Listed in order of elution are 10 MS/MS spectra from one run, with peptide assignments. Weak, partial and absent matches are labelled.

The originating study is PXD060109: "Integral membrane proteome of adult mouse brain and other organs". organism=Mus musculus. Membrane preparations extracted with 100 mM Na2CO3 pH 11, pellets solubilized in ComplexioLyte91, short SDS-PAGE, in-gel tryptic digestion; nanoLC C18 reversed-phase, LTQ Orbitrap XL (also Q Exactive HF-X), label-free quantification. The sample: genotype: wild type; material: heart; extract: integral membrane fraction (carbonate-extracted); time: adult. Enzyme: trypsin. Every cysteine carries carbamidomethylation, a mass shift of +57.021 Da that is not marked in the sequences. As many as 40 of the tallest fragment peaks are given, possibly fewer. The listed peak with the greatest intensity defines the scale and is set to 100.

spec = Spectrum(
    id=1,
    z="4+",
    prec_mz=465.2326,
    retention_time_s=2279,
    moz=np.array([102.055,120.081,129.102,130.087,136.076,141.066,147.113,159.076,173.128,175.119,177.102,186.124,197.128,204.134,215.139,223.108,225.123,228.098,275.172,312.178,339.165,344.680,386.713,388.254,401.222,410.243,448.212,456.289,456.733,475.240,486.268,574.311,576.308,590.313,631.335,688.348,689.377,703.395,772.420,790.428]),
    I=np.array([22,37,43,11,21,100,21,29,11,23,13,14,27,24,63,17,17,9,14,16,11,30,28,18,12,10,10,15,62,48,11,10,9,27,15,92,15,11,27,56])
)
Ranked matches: unassigned
Measured neutral mass: 1856.901 Da

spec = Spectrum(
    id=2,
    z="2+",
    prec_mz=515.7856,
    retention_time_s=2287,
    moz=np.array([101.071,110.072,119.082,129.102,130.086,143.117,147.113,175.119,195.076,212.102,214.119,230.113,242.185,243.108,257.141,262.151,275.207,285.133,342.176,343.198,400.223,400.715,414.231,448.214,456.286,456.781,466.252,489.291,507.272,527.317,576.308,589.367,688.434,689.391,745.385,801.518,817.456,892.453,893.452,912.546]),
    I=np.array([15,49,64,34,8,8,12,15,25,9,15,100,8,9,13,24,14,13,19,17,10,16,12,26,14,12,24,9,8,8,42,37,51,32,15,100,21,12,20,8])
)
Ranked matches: {"VNQLKGESR": "very high, 99%"}
Share of listed intensity explained: 28%; Source protein: MICOS complex subunit Mic60 (Immt, Q8CAQ8); Residues: 709-717; Measured neutral mass: 1029.557 Da; Termini: one end was not made by the enzyme; Order not shown by the fragments: G6-E7
Marked peaks:
| m/z | ion |
|---|---|
| 175.119 | y1 |
| 262.151 | y2 |
| 448.214 | y4 |
| 576.308 | y5 |
| 689.391 | y6 |
| 817.456 | y7 |
| 466.252 | y8^2+ |
| 214.119 | b2 |
| 342.176 | b3 |
| 400.223 | y7-18^2+ |
| 400.715 | y7-17^2+ |
| 507.272 | parent-17^2+ |
| 101.071 | imm Q |

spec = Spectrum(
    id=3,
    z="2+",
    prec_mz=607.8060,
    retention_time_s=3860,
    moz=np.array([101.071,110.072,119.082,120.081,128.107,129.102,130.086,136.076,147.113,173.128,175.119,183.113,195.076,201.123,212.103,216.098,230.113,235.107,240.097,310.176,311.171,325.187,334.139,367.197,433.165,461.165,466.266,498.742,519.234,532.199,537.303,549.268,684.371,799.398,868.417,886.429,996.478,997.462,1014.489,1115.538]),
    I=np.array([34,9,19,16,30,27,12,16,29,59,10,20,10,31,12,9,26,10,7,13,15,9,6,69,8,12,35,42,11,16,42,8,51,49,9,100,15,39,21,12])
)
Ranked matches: {"VTQSN[Deamidated]FAVGYK": "very high, 99%"}
Share of listed intensity explained: 84%; Source protein: Non-selective voltage-gated ion channel VDAC1 (Vdac1, Q60932); Residues: 177-187; Measured neutral mass: 1213.597 Da; Order not shown by the fragments: none
Marked peaks:
| m/z | ion |
|---|---|
| 147.113 | y1 |
| 310.176 | y2 |
| 367.197 | y3 |
| 466.266 | y4 |
| 537.303 | y5 |
| 684.371 | y6 |
| 799.398 | y7 |
| 886.429 | y8 |
| 1014.489 | y9 |
| 1115.538 | y10 |
| 201.123 | b2 |
| 129.102 | y1-18 |
| 130.086 | y1-17 |
| 868.417 | y8-18 |
| 996.478 | y9-18 |
| 997.462 | y9-17 |
| 498.742 | y9-18^2+ |
| 549.268 | y10-18^2+ |
| 183.113 | b2-18 |
| 311.171 | b3-18 |
| 173.128 | a2 |
| 212.103 | int(TQ-18) |
| 216.098 | int(QS) |
| 230.113 | int(TQ) |
| 334.139 | int(N[Deamidated]FA) |
| 101.071 | imm Q |
| 120.081 | imm F |
| 136.076 | imm Y |

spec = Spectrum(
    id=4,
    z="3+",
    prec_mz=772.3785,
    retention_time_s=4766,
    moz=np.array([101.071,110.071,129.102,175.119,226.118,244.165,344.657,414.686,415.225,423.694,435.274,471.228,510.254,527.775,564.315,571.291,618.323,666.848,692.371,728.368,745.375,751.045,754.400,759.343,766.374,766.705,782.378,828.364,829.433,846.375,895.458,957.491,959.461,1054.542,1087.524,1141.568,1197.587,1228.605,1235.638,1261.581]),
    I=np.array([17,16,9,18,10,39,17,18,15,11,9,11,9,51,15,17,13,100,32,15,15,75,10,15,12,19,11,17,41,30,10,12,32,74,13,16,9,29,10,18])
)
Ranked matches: {"[Formyl]-IRENM[Oxidation]ASLQSSPQHQELFR": "high, 85%", "something unlisted": "very low, 15%"}
Share of listed intensity explained: 76%; Source protein: Very long-chain specific acyl-CoA dehydrogenase, mitochondrial (Acadvl, P50544); Residues: 615-633; Measured neutral mass: 2314.114 Da; Order not shown by the fragments: I1-M5, L17-F18
Marked peaks:
| m/z | ion |
|---|---|
| 175.119 | y1 |
| 435.274 | y3 |
| 564.315 | y4 |
| 692.371 | y5 |
| 829.433 | y6 |
| 415.225 | y6^2+ |
| 957.491 | y7 |
| 1054.542 | y8 |
| 527.775 | y8^2+ |
| 1141.568 | y9 |
| 571.291 | y9^2+ |
| 1228.605 | y10 |
| 344.657 | b5^2+ |
| 759.343 | b6 |
| 846.375 | b7 |
| 423.694 | b7^2+ |
| 959.461 | b8 |
| 1087.524 | b9 |
| 1261.581 | b11 |
| 782.378 | b7-64 |
| 828.364 | b7-18 |
| 414.686 | b7-18^2+ |
| 895.458 | b8-64 |
| 471.228 | b8-18^2+ |
| 1197.587 | b11-64 |
| 751.045 | parent-64^3+ |
| 766.374 | parent-18^3+ |
| 766.705 | parent-17^3+ |
| 226.118 | int(PQ) |
| 101.071 | imm Q |
| 110.071 | imm H |

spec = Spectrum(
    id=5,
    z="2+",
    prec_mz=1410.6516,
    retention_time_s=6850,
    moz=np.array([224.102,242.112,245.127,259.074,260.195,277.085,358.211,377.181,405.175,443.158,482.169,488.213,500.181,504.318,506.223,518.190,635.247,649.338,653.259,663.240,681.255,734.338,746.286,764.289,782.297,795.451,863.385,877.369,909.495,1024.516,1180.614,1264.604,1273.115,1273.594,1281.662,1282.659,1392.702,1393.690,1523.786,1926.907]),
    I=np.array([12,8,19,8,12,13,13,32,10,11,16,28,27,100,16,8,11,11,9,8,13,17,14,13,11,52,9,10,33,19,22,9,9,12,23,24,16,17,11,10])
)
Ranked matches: {"[Formyl]-M[Oxidation]TPSGYTLDQCIQTGVDNPGHPFIK": "very low, 35%", "something unlisted": "moderate, 65%"}
Measured neutral mass: 2819.289 Da
Marked peaks:
| m/z | ion |
|---|---|
| 260.195 | y2 |
| 504.318 | y4 |
| 795.451 | y7 |
| 909.495 | y8 |
| 1024.516 | y9 |
| 1180.614 | y11 |
| 1281.662 | y12 |
| 277.085 | b2 |
| 518.190 | b5 |
| 681.255 | b6 |
| 782.297 | b7 |
| 1392.702 | y13-17 |
| 259.074 | b2-18 |
| 443.158 | b4-18 |
| 500.181 | b5-18 |
| 663.240 | b6-18 |
| 764.289 | b7-18 |
| 877.369 | b8-18 |
| 653.259 | a6 |
| 224.102 | int(PSG-18) |
| 242.112 | int(PSG) |
| 245.127 | int(PF) |
| 358.211 | int(PFI) |
| 405.175 | int(PSGY) |
| 506.223 | int(PSGYT) |
| 1282.659 | y12 M+1 |

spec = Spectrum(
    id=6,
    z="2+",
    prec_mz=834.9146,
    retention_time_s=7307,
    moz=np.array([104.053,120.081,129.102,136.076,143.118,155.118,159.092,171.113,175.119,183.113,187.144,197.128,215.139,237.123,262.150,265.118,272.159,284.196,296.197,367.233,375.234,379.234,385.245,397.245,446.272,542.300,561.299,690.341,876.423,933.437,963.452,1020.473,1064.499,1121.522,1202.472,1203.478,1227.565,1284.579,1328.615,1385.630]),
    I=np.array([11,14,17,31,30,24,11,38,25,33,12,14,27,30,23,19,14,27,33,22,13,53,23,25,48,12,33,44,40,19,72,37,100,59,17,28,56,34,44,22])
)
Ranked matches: unassigned
Measured neutral mass: 1667.815 Da

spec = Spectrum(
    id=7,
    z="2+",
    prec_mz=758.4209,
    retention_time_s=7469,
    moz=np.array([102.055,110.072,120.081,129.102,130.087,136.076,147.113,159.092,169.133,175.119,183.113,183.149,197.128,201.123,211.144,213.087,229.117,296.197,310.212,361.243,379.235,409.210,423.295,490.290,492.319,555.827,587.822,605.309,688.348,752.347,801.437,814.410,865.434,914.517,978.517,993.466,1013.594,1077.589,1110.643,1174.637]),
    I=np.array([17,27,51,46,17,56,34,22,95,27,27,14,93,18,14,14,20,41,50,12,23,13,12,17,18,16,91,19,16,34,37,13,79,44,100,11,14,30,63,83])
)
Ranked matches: {"IS[Formyl]LPVILM[Oxidation]DETLK": "low, 50%", "[Formyl]-ISLPVILM[Oxidation]DETLK": "very low, 25%", "something unlisted": "very low, 25%"}
Measured neutral mass: 1514.827 Da
Marked peaks (first sequence):
| m/z | ion |
|---|---|
| 147.113 | y1 |
| 361.243 | y3 |
| 490.290 | y4 |
| 605.309 | y5 |
| 752.347 | y6 |
| 865.434 | y7 |
| 978.517 | y8 |
| 1077.589 | y9 |
| 1174.637 | y10 |
| 587.822 | y10^2+ |
| 229.117 | b2 |
| 129.102 | y1-18 |
| 130.087 | y1-17 |
| 688.348 | y6-64 |
| 801.437 | y7-64 |
| 914.517 | y8-64 |
| 1110.643 | y10-64 |
| 555.827 | y10-64^2+ |
| 201.123 | a2 |
| 310.212 | int(LPV) |
| 423.295 | int(LPVI) |
| 102.055 | imm E |

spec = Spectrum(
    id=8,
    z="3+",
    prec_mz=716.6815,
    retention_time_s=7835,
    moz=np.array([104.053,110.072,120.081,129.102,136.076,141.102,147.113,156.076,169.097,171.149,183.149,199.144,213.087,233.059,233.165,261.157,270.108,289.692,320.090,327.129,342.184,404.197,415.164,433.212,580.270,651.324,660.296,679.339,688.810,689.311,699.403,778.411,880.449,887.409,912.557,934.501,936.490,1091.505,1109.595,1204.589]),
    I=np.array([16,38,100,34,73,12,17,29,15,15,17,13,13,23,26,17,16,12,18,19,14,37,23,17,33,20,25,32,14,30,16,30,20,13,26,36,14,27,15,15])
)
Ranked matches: {"[Formyl]-GM[Oxidation]SLNLEPDNVGVVVFGNDK": "low, 40%", "something unlisted": "low, 60%"}
Measured neutral mass: 2147.023 Da
Marked peaks:
| m/z | ion |
|---|---|
| 147.113 | y1 |
| 580.270 | y5 |
| 679.339 | y6 |
| 778.411 | y7 |
| 934.501 | y9 |
| 233.059 | b2 |
| 320.090 | b3 |
| 660.296 | b6 |
| 129.102 | y1-18 |
| 415.164 | b4-18 |
| 327.129 | int(PDN) |
| 104.053 | imm M |
| 120.081 | imm F |

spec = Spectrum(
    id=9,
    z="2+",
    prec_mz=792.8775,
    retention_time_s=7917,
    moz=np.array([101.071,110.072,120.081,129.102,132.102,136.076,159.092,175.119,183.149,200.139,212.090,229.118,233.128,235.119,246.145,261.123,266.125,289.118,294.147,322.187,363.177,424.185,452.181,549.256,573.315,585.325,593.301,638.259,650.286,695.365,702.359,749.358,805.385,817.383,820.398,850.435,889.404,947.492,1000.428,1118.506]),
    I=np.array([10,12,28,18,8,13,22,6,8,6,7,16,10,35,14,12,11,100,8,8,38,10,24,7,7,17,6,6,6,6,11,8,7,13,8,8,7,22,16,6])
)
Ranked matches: {"[Formyl]-YPYWPHQPIENL": "high, 85%", "something unlisted": "very low, 15%"}
Share of listed intensity explained: 73%; Source protein: ATP synthase peripheral stalk subunit d, mitochondrial (Atp5pd, Q9DCX2); Residues: 150-161; Measured neutral mass: 1583.740 Da; Order not shown by the fragments: Y1-P2, H6-Q7, P8-E10
Marked peaks:
| m/z | ion |
|---|---|
| 132.102 | y1 |
| 246.145 | y2 |
| 585.325 | y5 |
| 850.435 | y7 |
| 947.492 | y8 |
| 289.118 | b2 |
| 452.181 | b3 |
| 638.259 | b4 |
| 1000.428 | b7 |
| 229.118 | y2-17 |
| 695.365 | y6-18 |
| 261.123 | a2 |
| 424.185 | a3 |
| 235.119 | int(PH) |
| 266.125 | int(HQ) |
| 363.177 | int(PHQ) |
| 549.256 | int(WPHQ) |
| 573.315 | int(PHQPI) |
| 702.359 | int(PHQPIE) |
| 101.071 | imm Q |
| 110.072 | imm H |
| 136.076 | imm Y |
| 159.092 | imm W |

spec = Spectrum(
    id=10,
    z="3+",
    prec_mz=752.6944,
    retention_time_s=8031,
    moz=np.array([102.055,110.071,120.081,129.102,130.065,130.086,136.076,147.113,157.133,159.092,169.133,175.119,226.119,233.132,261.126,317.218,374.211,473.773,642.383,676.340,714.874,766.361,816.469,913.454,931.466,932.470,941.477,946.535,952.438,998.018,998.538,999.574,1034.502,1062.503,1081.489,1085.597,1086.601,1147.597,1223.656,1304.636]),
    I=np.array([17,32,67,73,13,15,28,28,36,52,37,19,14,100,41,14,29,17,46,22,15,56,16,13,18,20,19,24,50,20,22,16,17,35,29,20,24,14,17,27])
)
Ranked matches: {"S[Formyl]YQLRPGTMIEWGNYWAR": "very low, 30%", "[Formyl]-SYQLRPGTMIEWGNYWAR": "very low, 5%", "something unlisted": "moderate, 65%"}
Measured neutral mass: 2255.061 Da
Marked peaks (first sequence):
| m/z | ion |
|---|---|
| 175.119 | y1 |
| 766.361 | y6 |
| 952.438 | y7 |
| 1081.489 | y8 |
| 676.340 | b5 |
| 931.466 | b8 |
| 1062.503 | b9 |
| 1304.636 | b11 |
| 913.454 | b8-18 |
| 1034.502 | a9 |
| 102.055 | imm E |
| 136.076 | imm Y |
| 159.092 | imm W |
| 932.470 | b8 M+1 |